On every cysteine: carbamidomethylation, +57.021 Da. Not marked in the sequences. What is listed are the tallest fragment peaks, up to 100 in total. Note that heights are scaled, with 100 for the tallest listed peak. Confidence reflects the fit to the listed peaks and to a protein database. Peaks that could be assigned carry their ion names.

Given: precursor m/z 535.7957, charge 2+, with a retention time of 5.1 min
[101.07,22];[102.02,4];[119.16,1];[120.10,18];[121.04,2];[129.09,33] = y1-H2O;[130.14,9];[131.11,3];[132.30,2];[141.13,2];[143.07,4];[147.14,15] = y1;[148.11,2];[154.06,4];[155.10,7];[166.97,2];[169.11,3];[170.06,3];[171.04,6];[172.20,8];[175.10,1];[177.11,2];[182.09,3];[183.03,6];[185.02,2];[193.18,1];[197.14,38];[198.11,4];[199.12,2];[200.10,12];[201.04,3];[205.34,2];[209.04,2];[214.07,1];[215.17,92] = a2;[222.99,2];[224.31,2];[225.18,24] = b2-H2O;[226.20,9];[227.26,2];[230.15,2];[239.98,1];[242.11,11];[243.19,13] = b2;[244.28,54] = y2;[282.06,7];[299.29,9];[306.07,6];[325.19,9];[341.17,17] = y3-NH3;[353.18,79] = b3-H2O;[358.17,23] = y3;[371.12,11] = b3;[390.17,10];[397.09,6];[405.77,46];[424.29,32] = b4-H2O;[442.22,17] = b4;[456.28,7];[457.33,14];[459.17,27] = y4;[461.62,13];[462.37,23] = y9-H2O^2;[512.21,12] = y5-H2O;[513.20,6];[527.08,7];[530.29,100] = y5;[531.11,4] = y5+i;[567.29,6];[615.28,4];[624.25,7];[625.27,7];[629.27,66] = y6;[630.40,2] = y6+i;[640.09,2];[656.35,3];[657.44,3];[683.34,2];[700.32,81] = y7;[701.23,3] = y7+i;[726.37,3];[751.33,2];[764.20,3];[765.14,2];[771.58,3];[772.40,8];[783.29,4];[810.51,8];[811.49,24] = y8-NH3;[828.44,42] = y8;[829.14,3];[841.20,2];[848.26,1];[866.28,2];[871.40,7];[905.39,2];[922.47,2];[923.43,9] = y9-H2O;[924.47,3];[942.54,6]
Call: EIQAVATNPK
ID confidence: very high, 99%
Lower-ranked matches: none found
Error: +0.1 ppm
Explained intensity: 64%
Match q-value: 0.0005

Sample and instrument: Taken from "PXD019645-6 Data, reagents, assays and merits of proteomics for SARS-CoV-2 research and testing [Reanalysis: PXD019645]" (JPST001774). Protein cleavage by trypsin. Acquisition was done on Orbitrap Fusion Lumos. Fragments were measured at unit resolution, so match them within 0.5 m/z.